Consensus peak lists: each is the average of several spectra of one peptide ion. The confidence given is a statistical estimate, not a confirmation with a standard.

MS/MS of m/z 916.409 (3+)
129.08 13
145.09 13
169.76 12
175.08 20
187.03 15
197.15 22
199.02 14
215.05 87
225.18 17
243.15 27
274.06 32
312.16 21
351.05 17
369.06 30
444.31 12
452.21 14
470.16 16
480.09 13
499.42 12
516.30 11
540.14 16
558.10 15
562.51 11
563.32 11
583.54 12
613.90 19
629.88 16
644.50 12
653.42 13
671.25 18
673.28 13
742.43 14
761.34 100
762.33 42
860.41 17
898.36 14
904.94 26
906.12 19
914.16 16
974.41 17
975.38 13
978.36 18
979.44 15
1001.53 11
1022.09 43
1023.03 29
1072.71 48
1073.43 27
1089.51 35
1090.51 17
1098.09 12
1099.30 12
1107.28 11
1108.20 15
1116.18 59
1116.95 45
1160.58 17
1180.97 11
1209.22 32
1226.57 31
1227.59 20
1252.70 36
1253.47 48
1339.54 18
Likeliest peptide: ELSGESTSEQ[Deamidated]ETELHDNVPTSATER
Confidence: fair, 80%
Other candidates: ELSGESTSEQETELHDN[Deamidated]VPTSATER (speculative, 20%)
Peak assignments for the first candidate: {"y7": 761.34, "a2": 215.05, "y23++": 1253.47, "y19++": 1072.71, "y7 13C": 762.33, "y10": 1089.51, "y11": 1226.57, "b2": 243.15, "b3-H2O": 312.16, "y11 13C": 1227.59, "y1": 175.08, "y11++": 613.90, "y12": 1339.54, "y10 13C": 1090.51, "y8": 860.41, "b2-H2O": 225.18, "y9": 974.41, "y9 13C": 975.38, "b5": 516.30, "y21++": 1180.97}

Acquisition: This sample is of Zea mays origin. Fragment ions were generated by HCD. Fragment tolerance: 0.5 m/z.